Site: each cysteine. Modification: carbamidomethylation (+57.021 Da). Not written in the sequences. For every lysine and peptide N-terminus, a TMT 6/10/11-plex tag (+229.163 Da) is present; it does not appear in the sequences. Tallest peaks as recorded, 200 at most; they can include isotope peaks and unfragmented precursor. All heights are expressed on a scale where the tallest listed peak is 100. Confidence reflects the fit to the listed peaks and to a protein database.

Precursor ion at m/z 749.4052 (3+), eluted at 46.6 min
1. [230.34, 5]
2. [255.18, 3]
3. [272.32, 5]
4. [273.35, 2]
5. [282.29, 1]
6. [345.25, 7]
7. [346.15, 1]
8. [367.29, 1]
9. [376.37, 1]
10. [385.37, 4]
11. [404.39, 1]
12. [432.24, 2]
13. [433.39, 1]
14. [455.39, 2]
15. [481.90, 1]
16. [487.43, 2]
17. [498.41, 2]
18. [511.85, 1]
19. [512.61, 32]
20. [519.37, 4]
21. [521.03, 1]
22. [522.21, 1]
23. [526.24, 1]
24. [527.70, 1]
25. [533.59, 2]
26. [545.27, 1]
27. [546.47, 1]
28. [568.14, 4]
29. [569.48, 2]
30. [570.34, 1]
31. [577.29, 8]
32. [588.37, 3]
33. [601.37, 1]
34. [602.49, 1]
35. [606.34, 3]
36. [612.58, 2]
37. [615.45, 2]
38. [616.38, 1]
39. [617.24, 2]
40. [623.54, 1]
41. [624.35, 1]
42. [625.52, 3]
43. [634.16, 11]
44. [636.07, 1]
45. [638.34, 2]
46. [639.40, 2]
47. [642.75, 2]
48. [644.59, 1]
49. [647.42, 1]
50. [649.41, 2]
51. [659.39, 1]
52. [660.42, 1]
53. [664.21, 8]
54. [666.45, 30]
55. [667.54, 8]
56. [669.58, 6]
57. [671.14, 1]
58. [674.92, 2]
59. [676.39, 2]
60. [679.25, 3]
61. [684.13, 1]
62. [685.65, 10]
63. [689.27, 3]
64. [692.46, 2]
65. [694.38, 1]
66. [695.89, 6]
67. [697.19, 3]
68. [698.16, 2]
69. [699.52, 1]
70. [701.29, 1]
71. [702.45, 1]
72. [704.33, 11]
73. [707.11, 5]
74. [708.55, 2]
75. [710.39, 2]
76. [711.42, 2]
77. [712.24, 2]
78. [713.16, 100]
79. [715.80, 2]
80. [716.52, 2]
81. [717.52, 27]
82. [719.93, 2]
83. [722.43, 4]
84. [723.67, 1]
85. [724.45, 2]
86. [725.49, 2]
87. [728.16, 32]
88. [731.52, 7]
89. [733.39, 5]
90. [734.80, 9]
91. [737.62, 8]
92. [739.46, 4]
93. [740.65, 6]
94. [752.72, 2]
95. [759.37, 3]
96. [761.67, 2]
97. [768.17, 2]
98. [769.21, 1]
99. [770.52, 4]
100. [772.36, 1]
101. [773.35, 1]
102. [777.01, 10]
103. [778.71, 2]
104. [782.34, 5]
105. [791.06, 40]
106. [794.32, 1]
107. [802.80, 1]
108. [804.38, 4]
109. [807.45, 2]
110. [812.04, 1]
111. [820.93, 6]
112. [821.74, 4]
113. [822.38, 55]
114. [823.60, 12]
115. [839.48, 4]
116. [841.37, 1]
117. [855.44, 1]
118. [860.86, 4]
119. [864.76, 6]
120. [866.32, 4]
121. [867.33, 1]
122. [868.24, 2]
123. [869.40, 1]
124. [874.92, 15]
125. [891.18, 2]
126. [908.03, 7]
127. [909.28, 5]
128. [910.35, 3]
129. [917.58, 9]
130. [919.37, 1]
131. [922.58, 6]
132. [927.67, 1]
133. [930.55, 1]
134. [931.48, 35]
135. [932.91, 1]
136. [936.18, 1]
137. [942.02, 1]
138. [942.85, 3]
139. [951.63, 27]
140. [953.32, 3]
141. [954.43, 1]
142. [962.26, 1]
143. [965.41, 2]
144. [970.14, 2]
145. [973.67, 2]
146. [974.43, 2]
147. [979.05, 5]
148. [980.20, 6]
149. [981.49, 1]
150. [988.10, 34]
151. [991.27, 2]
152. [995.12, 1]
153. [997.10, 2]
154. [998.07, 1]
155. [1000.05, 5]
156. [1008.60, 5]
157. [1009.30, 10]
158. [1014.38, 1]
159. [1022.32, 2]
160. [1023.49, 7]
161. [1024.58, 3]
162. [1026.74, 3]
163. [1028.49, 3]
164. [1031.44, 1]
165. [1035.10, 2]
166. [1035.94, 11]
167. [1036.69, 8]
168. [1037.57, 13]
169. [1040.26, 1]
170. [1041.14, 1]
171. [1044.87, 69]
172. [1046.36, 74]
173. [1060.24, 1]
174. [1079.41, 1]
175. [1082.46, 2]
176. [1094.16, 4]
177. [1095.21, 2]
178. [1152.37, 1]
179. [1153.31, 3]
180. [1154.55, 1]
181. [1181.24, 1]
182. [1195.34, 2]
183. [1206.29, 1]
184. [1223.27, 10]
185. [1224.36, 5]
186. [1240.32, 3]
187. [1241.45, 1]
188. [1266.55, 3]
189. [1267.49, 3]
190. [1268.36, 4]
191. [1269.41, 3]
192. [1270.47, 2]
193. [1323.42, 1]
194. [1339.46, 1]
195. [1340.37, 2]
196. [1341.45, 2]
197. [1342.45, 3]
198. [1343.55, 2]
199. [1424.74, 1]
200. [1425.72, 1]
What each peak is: y2 +PR 272.32, y5 +ALI 569.48, y6 +P 666.45, y7 2+ +K 512.61, y9 2+ +NE 634.16, y10 2+ +A 669.58, y11 2+ +S 713.16, y12 2+ +D 770.52, y13 2+ +T 820.93, y15 2+ +SS 908.03, y16 2+ +S 951.63, b1 +D 345.25, b2 +S 432.24, b3 +S 519.37, b4 +S 606.34, b6 +TD 822.38, b7 +S 909.28, b11 2+ 791.06, b12 2+ +P 839.48, b13 2+ +A 874.92, b14 2+ +L 931.48, b15 2+ +I 988.10, b16 2+ +P 1036.69, b6-H2O 804.38, y11-H2O 2+ or y11-NH3 2+ 704.33, y5 isotope 570.34, y6 isotope 667.54, b7 isotope 910.35
Peptide call: DSSSTDSANEKPALIPR - confident
Molecular formula: C89[13C]8H162N24[15N]2O34
Calculated mass: 2245.1956 Da
Precursor error: -0.8 ppm
Explained intensity: 42%
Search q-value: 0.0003
Source protein: SPATS2-like protein (SPATS2L, Q9NUQ6)
Species: Homo sapiens
Precursor neutral mass: 2245.194 Da
Residues whose order the peaks leave open: N9-E10

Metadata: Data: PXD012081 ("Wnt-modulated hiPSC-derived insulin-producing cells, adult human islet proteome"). The origin of the sample is Homo sapiens. Conditions of this sample: run type: fraction series; material: hiPSC-derived pancreatic endocrine cells and adult pancreatic islets (mixed in TMT pool); extract: basic pH reversed-phase peptide fraction. Digestion of the proteins employed trypsin. Acquisition details: instrument Orbitrap Fusion, fragmentation CID. Fragment tolerance: 0.5 m/z.